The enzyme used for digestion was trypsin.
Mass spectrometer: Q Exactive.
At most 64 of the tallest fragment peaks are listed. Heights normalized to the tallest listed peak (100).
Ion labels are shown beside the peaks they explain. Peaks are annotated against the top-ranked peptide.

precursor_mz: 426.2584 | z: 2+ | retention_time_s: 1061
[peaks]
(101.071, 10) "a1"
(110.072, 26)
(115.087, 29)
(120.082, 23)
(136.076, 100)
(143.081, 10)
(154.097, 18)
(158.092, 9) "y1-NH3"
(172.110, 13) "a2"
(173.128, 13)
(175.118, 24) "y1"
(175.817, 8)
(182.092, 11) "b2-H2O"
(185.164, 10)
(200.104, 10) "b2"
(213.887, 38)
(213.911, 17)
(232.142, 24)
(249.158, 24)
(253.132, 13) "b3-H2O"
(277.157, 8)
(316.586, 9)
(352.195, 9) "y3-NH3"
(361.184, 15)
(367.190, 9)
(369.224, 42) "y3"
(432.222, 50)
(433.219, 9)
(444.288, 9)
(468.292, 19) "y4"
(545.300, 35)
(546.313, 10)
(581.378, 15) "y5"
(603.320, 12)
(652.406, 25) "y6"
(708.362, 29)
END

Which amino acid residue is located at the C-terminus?
Arginine, i.e. R.

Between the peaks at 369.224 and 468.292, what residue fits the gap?
Difference 99.068, in line with valine (V) (residue mass 99.068).

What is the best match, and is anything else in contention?
QAAIVPPR (99%)